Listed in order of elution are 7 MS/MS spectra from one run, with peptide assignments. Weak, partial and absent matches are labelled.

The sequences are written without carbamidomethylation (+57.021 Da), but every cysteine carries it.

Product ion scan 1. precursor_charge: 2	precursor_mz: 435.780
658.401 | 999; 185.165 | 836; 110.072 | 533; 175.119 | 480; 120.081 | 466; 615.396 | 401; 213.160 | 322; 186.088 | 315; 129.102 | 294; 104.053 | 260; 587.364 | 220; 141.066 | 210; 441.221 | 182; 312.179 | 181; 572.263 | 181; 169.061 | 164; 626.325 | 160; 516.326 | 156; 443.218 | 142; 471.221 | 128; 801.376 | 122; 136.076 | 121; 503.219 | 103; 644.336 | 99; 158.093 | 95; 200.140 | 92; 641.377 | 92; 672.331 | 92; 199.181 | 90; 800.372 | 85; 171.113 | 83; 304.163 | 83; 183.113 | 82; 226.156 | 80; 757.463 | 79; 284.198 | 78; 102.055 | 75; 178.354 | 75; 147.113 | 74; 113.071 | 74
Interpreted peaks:
y6 658.401
a2 185.165
y1 175.119
b2 213.160
y5 587.364
y4 516.326
y1-NH3 158.093
y6-NH3 641.377
y7 757.463
b3 284.198
Top candidate: LVAAAK[Carbamyl]VR, high
Modified residues: carbamylation on K6; Calculated monoisotopic mass: 869.5447 Da; Precursor neutral mass: 869.545 Da; Order taken from the database: A5-V7

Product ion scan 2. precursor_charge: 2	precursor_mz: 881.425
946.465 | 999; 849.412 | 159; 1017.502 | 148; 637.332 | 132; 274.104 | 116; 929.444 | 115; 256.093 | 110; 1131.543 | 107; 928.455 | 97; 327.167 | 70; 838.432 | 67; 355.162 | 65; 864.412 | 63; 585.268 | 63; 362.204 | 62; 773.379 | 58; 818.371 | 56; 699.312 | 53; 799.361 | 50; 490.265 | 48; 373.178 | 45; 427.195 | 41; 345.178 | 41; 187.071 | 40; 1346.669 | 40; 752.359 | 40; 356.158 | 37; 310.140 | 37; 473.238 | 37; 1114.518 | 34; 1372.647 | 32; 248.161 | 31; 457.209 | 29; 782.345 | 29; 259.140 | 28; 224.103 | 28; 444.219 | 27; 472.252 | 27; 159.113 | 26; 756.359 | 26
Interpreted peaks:
y8 946.465
y7 849.412
y9 1017.502
y5 637.332
b3 274.104
y8-NH3 929.444
b3-H2O 256.093
y10 1131.543
y8-H2O 928.455
b4-H2O 355.162
int. PPDFQ 585.268
y3 362.204
int. PPDFQN 699.312
b8-NH3 799.361
y4 490.265
y3-NH3 345.178
b2 187.071
y6 752.359
int. PPD 310.140
y4-NH3 473.238
y10-NH3 1114.518
y12-NH3 1372.647
y2 248.161
int. PPDF 457.209
int. SK[Carbamyl] 259.140
int. SK[Carbamyl]NA 444.219
y4-H2O 472.252
Top candidate: ADSVSK[Carbamyl]NAPPDFQNTK, high
Modified residues: carbamylation on K6; Calculated monoisotopic mass: 1760.8329 Da; Precursor neutral mass: 1760.835 Da; Order taken from the database: A1-D2, V4-K6, T15-K16

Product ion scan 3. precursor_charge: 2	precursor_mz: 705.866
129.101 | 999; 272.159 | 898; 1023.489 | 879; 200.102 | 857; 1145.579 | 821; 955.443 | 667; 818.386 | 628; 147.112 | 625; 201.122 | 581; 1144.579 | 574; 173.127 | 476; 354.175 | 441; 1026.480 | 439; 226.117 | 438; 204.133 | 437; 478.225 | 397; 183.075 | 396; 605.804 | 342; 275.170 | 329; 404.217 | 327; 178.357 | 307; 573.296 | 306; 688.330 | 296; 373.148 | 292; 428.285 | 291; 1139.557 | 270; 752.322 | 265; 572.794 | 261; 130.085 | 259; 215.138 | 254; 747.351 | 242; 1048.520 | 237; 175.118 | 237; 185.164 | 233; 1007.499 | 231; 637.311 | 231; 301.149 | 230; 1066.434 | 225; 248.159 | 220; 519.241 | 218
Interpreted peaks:
y1-H2O 129.101
b3 272.159
y9 955.443
y8 818.386
y1 147.112
b2 201.122
a2 173.127
y10 1026.480
y2 204.133
y9(2+) 478.225
y12(2+) 605.804
y3 275.170
y11 1139.557
y1-NH3 130.085
y7 747.351
y5 519.241
Top candidate: SLALAHADIDEAGK, very high
Modified residues: none; Calculated monoisotopic mass: 1409.7151 Da; Precursor neutral mass: 1409.717 Da; Order taken from the database: S1-L2, D8-I9, D10-E11

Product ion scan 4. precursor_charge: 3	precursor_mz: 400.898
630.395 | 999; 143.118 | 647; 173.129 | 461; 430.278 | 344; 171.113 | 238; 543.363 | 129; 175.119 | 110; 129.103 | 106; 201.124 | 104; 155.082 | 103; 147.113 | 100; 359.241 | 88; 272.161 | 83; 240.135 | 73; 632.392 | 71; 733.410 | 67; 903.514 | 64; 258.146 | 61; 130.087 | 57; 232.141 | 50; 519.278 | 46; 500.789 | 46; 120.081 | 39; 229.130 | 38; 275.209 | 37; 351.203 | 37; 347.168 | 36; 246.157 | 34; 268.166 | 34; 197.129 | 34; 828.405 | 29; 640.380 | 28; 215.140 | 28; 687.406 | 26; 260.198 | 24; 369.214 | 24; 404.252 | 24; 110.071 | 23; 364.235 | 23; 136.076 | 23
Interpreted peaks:
a2 173.129
y1-H2O 129.103
b2 201.124
y1 147.113
int. GIT 272.161
y6 733.410
y8 903.514
y1-NH3 130.087
y4 519.278
y9(2+) 500.789
y2 275.209
int. LPG 268.166
int. PGIT 369.214
y3 404.252
Top candidate: SLPGITIDEKK, high
Modified residues: none; Calculated monoisotopic mass: 1199.6762 Da; Precursor neutral mass: 1199.672 Da; Order taken from the database: S1-L2, G4-I5, T6-I7

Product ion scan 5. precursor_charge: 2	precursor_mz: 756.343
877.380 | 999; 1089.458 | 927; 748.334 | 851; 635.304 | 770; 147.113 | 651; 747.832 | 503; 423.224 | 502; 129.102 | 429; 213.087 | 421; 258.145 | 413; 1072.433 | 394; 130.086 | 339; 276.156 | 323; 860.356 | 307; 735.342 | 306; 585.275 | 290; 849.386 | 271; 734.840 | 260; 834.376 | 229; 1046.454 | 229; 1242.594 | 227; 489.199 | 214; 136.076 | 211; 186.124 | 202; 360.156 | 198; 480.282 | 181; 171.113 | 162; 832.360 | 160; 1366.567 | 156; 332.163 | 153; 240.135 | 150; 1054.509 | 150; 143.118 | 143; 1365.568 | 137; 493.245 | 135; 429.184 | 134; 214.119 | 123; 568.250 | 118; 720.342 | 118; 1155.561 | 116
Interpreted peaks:
b7 877.380
b9 1089.458
b6 748.334
y5 635.304
y1 147.113
precursor-NH3(2+) 747.832
y3 423.224
y1-H2O 129.102
int. PD 213.087
y2-H2O 258.145
b9-NH3 1072.433
y1-NH3 130.086
y2 276.156
b7-NH3 860.356
b5 585.275
a7 849.386
int. EPDF 489.199
imm. Y 136.076
int. PDF 360.156
b11 M+1 1366.567
b11 1365.568
b3 429.184
b5-NH3 568.250
a6 720.342
Top candidate: [Carbamyl]-NRDGVYEPDFEK, moderate
Precursor neutral mass: 1510.671 Da

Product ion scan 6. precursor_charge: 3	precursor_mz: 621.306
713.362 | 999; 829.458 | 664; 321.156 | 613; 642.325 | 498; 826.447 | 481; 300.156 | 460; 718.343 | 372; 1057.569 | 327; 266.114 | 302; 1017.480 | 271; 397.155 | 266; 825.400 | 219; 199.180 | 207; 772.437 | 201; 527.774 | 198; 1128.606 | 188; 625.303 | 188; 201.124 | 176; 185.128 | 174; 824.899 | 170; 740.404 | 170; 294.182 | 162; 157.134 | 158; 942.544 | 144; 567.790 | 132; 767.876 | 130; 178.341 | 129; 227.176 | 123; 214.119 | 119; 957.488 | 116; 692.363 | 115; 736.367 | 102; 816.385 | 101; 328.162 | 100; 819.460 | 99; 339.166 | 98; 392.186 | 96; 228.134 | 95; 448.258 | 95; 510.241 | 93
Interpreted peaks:
y11(2+) 718.343
y13(2+) M+1 825.400
y10(2+) 625.303
y13(2+) 824.899
y9(2+) 567.790
y12(2+) 767.876
b2 214.119
y13-NH3(2+) 816.385
b3 328.162
Top candidate: [Carbamyl]-GLNVWDGFTHRYPEK, very low
Precursor neutral mass: 1860.896 Da

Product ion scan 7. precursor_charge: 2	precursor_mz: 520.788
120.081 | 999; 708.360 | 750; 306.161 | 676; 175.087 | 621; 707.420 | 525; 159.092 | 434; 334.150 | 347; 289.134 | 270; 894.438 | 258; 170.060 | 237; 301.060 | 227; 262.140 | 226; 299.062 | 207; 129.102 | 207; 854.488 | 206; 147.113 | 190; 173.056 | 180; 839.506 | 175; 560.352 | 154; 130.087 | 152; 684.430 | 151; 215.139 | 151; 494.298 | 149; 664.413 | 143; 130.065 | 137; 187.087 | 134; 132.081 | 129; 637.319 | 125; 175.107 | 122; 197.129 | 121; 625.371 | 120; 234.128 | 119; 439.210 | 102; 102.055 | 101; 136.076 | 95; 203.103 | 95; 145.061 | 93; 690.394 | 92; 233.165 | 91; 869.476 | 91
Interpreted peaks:
imm. F 120.081
a2 306.161
y5 707.420
imm. W 159.092
b2 334.150
y6 854.488
y4 560.352
y5-NH3 690.394
Top candidate: WFFTK[Carbamyl]LR, high
Modified residues: carbamylation on K5; Calculated monoisotopic mass: 1039.5603 Da; Precursor neutral mass: 1039.561 Da; Order taken from the database: T4-R7

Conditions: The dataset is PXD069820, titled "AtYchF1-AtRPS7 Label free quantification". Source organism: Arabidopsis thaliana. Label-free proteomics of Arabidopsis seedlings overexpressing AtYchF1 or AtRPS7 in their respective knockdown mutant backgrounds. Lines expressing interaction-deficient mutant forms are included to assess the functional significance of the YchF1–RPS7 interaction, with Columbia wild type as a control. The sample: material: whole seedlings; time: 11 days old. Enzyme used for proteolysis: trypsin. MS2 spectra: HCD, acquired on Orbitrap Fusion Lumos.